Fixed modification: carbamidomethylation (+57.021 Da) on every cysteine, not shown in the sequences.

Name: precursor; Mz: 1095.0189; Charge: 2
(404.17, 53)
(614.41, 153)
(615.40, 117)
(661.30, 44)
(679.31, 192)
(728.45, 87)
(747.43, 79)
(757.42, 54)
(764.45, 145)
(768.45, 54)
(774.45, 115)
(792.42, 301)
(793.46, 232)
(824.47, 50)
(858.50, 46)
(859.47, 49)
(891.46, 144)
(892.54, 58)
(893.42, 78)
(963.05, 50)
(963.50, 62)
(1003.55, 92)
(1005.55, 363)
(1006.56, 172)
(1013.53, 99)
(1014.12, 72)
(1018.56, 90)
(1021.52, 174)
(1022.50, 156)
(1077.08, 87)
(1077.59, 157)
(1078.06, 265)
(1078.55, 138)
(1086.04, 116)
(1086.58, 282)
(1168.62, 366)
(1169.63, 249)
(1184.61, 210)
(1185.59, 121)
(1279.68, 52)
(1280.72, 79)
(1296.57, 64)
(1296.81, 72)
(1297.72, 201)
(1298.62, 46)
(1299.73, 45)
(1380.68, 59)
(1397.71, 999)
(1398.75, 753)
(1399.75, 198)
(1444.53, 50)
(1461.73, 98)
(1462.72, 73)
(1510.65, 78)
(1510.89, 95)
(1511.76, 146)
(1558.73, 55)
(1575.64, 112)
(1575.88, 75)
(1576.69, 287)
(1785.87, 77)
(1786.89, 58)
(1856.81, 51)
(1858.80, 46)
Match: YTYNHITQYNYNPLAGEK (prob. 0.99)
Modifications: none
Calculated monoisotopic mass: 2188.0225 Da
Explained intensity: 67%
Order not fixed by the main ion series: Y3-N4, P13-L14, G16-K18
Annotation:
404.17  y4+
614.41  y6+
728.45  y7+
891.46  y8+
1005.55  y9+
1168.62  y10+
1296.81  y11+
1397.71  y12+
1510.89  y13+
824.47  y14++
963.05  y16++
1013.53  y17++
679.31  b5+
792.42  b6+
893.42  b7+
1021.52  b8+
1184.61  b9+
1298.62  b10+
1461.73  b11+
1575.64  b12+
1785.87  b14+
1856.81  b15+
1279.68  y11-NH3+
1380.68  y12-NH3+
661.30  b5-H2O+
774.45  b6-H2O+
1003.55  b8-H2O+
1280.72  b10-H2O+
1444.53  b11-NH3+
1558.73  b12-NH3+
764.45  a6+
1086.04  precursor-H2O++
892.54  y8+ iso1
1006.56  y9+ iso1
1169.63  y10+ iso1
1185.59  b9+ iso1
1299.73  b10+ iso1
1398.75  y12+ iso1
1462.72  b11+ iso1
1786.89  b14+ iso1

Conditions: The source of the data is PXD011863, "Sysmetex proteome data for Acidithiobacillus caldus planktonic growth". The sample originates from Acidithiobacillus caldus. Recorded for this sample: material: planktonic cells. The peptides come from proteins digested with trypsin. Instrument = LTQ Orbitrap Elite. Fragments were measured at unit resolution, so match them within 0.5 m/z.